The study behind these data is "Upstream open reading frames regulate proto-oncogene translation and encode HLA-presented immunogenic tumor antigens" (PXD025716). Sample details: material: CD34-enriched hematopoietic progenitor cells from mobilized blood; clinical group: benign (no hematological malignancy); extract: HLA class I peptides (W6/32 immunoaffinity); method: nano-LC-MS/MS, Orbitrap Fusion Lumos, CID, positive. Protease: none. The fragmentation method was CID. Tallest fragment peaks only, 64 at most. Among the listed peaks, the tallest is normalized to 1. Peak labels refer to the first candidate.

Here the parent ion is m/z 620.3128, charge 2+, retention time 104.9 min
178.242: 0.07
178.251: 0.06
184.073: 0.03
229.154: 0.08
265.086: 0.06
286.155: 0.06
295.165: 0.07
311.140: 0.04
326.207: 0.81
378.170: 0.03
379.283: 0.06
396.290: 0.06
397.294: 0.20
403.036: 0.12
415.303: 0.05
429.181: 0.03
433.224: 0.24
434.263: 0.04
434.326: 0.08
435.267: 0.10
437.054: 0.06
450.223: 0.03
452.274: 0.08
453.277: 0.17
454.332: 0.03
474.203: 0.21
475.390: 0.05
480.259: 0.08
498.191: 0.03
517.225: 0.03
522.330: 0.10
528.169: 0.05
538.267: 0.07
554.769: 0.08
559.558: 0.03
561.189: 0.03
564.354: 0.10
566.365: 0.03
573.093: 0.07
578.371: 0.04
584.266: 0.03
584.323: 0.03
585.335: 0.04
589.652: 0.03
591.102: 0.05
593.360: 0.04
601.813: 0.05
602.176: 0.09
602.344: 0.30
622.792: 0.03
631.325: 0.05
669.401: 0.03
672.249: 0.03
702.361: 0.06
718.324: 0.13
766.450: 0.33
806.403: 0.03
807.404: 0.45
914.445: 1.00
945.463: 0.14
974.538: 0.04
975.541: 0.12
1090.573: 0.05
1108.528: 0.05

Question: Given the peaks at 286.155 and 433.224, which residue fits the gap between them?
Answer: A difference of 147.069 is observed; it matches phenylalanine (F), residue mass 147.068.

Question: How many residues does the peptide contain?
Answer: Its length is 10 residues.

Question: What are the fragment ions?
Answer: 295.165 [y2] | 538.267 [y4] | 807.404 [y7] | 286.155 [b2] | 433.224 [b3] | 631.325 [b5] | 702.361 [b6] | 945.463 [b8] | 1108.528 [b9]

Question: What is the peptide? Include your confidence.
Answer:
1) VWFPTAGWYL (99%)

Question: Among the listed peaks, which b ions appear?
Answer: b2, b3, b5, b6, b8 and b9.